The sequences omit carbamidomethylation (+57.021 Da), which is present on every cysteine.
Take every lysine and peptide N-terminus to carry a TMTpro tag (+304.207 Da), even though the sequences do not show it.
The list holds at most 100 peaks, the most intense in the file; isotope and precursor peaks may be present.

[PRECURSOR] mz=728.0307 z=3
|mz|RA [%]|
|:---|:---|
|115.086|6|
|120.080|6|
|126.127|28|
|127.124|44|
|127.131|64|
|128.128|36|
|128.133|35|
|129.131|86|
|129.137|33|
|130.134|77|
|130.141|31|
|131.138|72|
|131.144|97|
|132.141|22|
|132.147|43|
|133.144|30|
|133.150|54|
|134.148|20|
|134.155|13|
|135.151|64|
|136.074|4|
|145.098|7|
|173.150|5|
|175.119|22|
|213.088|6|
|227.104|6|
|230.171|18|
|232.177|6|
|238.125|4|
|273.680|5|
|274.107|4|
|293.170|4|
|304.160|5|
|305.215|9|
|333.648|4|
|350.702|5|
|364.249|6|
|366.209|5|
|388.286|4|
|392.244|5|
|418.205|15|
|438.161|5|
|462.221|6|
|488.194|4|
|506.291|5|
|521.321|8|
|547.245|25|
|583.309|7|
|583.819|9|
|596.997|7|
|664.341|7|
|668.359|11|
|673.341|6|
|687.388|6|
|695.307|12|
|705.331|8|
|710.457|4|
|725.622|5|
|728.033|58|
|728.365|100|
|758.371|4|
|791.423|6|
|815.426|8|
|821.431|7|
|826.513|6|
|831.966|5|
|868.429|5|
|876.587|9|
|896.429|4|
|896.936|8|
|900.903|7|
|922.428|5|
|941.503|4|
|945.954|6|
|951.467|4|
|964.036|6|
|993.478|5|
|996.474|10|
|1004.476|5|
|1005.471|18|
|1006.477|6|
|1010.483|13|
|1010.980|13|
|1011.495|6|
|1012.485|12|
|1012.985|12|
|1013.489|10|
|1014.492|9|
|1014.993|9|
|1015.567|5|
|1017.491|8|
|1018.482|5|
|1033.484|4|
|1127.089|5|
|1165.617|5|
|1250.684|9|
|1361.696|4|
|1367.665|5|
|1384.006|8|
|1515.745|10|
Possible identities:
* SFEFSDAKDENER [99%]
Share of listed intensity explained: 72% | Bonds covered: 8 of 12 | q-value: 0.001 | Species: Homo sapiens | Peptide ends: one end was not made by the enzyme | Order not shown by the fragments: F2-E3, S5-D6, A7-D9
Peak labels:
120.080 imm(F)
126.127 tag reporter
127.124 tag reporter
127.131 tag reporter
128.128 tag reporter
128.133 tag reporter
129.131 tag reporter
129.137 tag reporter
130.134 tag reporter
130.141 tag reporter
131.138 tag reporter
131.144 tag reporter
132.141 tag reporter
132.147 tag reporter
133.144 tag reporter
133.150 tag reporter
134.148 tag reporter
134.155 tag reporter
135.151 tag reporter
175.119 y1
304.160 y2
305.215 cleaved tag
364.249 a1
392.244 b1
418.205 y3
547.245 y4
583.309 y7^2+
668.359 b3
728.033 p^3+
728.365 p^3+ iso1
791.423 internal-KDEN
815.426 b4
1004.476 b12^2+
1017.491 b6
1165.617 y7
1367.665 y9

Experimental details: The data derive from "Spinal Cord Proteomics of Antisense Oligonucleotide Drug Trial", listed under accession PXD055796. organism=Homo sapiens. Recorded for this sample: run type: fraction series; material: spinal cord tissue; extract: high-pH reversed-phase peptide fraction; fraction: 62. Proteins were cut into peptides with trypsin. Data were collected with HCD fragmentation on Orbitrap Astral.